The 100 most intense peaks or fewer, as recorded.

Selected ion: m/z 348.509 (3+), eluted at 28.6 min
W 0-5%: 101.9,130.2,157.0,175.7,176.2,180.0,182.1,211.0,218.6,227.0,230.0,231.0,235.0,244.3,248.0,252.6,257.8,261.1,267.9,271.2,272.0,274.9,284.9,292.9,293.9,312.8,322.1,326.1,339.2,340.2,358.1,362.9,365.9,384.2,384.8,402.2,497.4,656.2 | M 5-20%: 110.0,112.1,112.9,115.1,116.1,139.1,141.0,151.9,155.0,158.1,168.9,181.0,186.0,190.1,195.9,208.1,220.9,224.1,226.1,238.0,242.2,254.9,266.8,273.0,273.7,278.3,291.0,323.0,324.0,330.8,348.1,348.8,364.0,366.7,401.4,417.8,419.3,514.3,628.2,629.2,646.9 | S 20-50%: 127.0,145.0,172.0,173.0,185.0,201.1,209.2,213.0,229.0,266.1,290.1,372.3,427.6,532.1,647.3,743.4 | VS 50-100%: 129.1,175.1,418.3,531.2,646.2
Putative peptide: DGQPDLKDR
Certainty: high
Next best: -
Modifications: none
Calculated mass: 1042.5043 Da
Cleavages seen: 6 of 8
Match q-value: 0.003
Observed mass: 1042.505 Da
Residues whose order the peaks leave open: D1-Q3
Ions assigned:
  175.1 y1
  418.3 y3
  531.2 y4
  646.2 y5
  290.1 y2
  266.1 y4++
  145.0 a2
  372.3 y6++
  532.1 y4 13C
  743.4 y6
  324.0 y5++
  155.0 b2-H2O
  419.3 y3 13C
  158.1 y1-NH3

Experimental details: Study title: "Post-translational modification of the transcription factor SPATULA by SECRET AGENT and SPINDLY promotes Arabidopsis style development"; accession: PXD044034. The sample originates from Arabidopsis thaliana. Recorded for this sample: material: inflorescence. The protease used was trypsin. Tandem mass spectra were obtained on Orbitrap Fusion by means of HCD fragmentation. Low-resolution MS/MS; allow 0.5 m/z on fragment masses.